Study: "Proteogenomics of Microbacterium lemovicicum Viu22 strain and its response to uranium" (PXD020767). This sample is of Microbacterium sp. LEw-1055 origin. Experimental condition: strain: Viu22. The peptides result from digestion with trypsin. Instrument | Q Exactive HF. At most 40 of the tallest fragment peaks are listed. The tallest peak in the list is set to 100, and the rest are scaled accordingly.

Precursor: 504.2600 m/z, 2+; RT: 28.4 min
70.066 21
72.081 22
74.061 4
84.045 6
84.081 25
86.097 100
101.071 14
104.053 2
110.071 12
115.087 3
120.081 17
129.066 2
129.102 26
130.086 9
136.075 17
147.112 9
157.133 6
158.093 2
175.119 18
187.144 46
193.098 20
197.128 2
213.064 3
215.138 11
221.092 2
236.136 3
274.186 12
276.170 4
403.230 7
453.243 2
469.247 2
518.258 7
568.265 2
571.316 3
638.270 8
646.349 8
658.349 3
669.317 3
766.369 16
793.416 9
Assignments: 147.112: y1 +K, 568.265: y5, 669.317: y6 +T, 766.369: y7 +P, 129.066: b2 +GA, 129.102: y1-H2O, 130.086: y1-NH3, 101.071: a2, 70.066: immonium P, 72.081: immonium V, 74.061: immonium T, 84.081: immonium K-NH3, 86.097: immonium L/I
Proposed sequence: GALPTDVNAK with a sodium ion in place of a proton (+21.982 Da) (unlocalised)
Assignment confidence: 75%
Precursor neutral mass: 1006.505 Da